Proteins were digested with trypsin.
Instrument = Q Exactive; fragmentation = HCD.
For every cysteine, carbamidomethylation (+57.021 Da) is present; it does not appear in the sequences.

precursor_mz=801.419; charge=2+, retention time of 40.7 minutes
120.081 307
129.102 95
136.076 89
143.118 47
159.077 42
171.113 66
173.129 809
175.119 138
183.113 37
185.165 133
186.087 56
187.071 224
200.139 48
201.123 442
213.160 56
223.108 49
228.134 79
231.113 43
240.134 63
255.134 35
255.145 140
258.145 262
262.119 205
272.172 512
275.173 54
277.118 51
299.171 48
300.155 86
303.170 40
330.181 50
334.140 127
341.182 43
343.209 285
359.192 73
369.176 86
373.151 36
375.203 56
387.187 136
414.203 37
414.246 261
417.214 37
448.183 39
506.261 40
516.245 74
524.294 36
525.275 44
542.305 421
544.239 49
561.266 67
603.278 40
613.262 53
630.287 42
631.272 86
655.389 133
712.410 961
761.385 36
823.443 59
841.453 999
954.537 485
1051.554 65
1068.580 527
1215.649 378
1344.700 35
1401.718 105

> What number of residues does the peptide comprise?
Residues: 15.

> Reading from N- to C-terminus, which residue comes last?
It is arginine (R).

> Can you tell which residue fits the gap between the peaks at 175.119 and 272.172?
The peaks are 97.053 apart, matching proline (P) with residue mass 97.053.

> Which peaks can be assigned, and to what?
175.119 y1
272.172 y2
343.209 y3
414.246 y4
542.305 y5
655.389 y6
712.410 y7
841.453 y8
954.537 y9
1068.580 y10
1215.649 y11
1344.700 y12
1401.718 y13
201.123 b2
258.145 b3
387.187 b4
761.385 b7
255.145 y2-NH3
525.275 y5-NH3
823.443 y8-H2O
1051.554 y10-NH3
183.113 b2-H2O
240.134 b3-H2O
369.176 b4-H2O
516.245 b5-H2O
630.287 b6-H2O
631.272 b6-NH3
173.129 a2
359.192 a4
143.118 int LG-CO
159.077 int GQ(+0.98)-CO
171.113 int LG
187.071 int GQ(+0.98)
200.139 int NL-CO
228.134 int NL
262.119 int FN
277.118 int Q(+0.98)F
299.171 int GIQ
300.155 int LGQ(+0.98)
334.140 int GQ(+0.98)F
375.203 int FNL
448.183 int GQ(+0.98)FN
120.081 imm(F)

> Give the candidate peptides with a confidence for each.
1. SLGQ(+0.98)FNLEGIQAAPR (99%)

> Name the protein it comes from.
Chaperone protein DnaK (dnaK, B6EKA1), residues 452 to 466.